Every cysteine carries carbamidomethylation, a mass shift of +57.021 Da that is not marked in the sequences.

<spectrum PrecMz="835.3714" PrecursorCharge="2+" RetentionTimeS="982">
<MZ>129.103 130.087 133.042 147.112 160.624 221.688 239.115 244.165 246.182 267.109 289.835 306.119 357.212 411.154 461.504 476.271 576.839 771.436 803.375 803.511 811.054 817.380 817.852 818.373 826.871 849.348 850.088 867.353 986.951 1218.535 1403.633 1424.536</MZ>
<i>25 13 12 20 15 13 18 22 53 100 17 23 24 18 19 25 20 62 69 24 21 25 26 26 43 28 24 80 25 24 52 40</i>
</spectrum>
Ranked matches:
1. HEGQGETQPDDTEVK (confidence 90%)
Modifications: none | Formula: C67H104N20O30 | Calculated monoisotopic mass: 1668.7227 Da | Explained intensity: 63% | Bonds covered: 6 of 14 | Protein match: Sodium/potassium/calcium exchanger 1 (Slc24a1, Q91WD8) | Precursor neutral mass: 1668.728 Da | Residues whose order the peaks leave open: H1-E2, G3-Q4, G5-Q8, P9-D11, T12-E13
Labelled peaks:
  129.103 y1-H2O
  130.087 y1-NH3
  147.112 y1
  239.115 a2
  246.182 y2
  267.109 b2
  306.119 b3-H2O
  357.212 y3-H2O
  476.271 y4
  803.375 y7
  826.871 prec-NH3++
  849.348 b8-H2O
  867.353 b8
  1218.535 y11
  1403.633 y13
  1424.536 b13

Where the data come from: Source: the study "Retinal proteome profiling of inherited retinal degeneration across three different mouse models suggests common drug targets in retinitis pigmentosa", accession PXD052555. Sampled organism(s): Mus musculus. Sample details: material: retina; genotype: wild type; health: healthy; time: postnatal day 38; setting: dark rearing to postnatal day 28, then cyclic light rearing for 9 days; sex: male. Digest: trypsin. The spectra come from Q Exactive, and fragmentation was by HCD.